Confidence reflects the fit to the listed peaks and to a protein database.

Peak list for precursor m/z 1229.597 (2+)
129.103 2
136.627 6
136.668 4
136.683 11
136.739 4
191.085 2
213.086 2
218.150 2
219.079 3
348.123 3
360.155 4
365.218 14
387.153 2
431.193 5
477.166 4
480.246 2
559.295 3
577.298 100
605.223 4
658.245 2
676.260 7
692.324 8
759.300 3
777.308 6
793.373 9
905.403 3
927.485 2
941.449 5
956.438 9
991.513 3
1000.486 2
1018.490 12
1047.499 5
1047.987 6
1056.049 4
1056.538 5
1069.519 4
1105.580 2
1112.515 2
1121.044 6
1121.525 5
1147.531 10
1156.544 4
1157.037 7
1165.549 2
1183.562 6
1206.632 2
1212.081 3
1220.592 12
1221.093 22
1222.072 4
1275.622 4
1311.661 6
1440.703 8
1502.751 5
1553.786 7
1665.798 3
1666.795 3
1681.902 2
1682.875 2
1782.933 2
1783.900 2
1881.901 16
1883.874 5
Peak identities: 218.150: y2, 365.218: y3, 480.246: y4, 577.298: y5, 692.324: y6, 793.373: y7, 956.438: y8, 1069.519: y9, 1183.562: y10, 1311.661: y11, 1440.703: y12, 1553.786: y13, 1782.933: y15, 927.485: y16(2+), 991.513: y17(2+), 219.079: b2, 348.123: b3, 477.166: b4, 605.223: b5, 676.260: b6, 777.308: b7, 905.403: b8, 1018.490: b9, 1147.531: b10, 1275.622: b11, 1502.751: b13, 1881.901: b16, 941.449: b16(2+), 1047.499: b18(2+), 1156.544: b20(2+), 129.103: y1-18, 559.295: y5-18, 1165.549: y10-18, 658.245: b6-18, 759.300: b7-18, 1000.486: b9-18, 1112.515: b19-17(2+), 191.085: a2, 1220.592: precursor-18(2+), 1221.093: precursor-17(2+), 213.086: int(DP), 360.155: int(PDF), 387.153: int(EEQ), 431.193: int(PDFA), 1157.037: b20(2+) isotope
Likeliest peptide: SMEEQATKIEKNLYTDPDFAK
ID confidence: 99%
Runners-up: none in contention
Formula: C107H168N26O38S | Backbone bonds with an ion: 19 of 20 | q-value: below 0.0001 | Source protein: cytochrome-c oxidase (Celly_2050, F0RE97) | Location: 662-682 | Species: Cellulophaga lytica | Residues whose order the peaks leave open: S1-M2

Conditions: The study covers Cellulophaga lytica and Pseudosulfitobacter pseudonitzschiae. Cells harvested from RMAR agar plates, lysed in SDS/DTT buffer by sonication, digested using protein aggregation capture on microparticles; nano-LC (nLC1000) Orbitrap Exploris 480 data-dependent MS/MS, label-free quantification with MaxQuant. The sample: material: cells from agar colonies; medium: RMAR agar (1.2% agar). Digestion of the proteins employed trypsin. Data were collected with HCD fragmentation on Orbitrap Exploris 480.